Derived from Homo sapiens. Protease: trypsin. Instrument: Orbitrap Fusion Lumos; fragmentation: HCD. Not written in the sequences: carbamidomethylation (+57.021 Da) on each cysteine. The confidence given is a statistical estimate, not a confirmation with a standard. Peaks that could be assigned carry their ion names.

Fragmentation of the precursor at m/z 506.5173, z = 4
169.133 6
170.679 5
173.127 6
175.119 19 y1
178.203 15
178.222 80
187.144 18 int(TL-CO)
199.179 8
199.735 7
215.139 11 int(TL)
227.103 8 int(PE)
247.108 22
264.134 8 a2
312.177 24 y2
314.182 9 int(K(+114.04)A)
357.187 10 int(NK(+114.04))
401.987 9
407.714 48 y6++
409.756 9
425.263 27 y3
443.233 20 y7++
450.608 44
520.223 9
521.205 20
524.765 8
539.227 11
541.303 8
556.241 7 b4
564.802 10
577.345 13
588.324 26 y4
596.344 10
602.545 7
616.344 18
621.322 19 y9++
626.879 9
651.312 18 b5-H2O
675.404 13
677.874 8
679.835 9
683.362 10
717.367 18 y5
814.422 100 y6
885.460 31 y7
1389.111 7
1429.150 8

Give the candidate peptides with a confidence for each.
QYYTLLNK(+114.04)APEYLHR 0.99

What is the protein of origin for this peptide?
Ras GTPase-activating protein-binding protein 2 (G3BP2, Q9UN86), residues 18 to 32.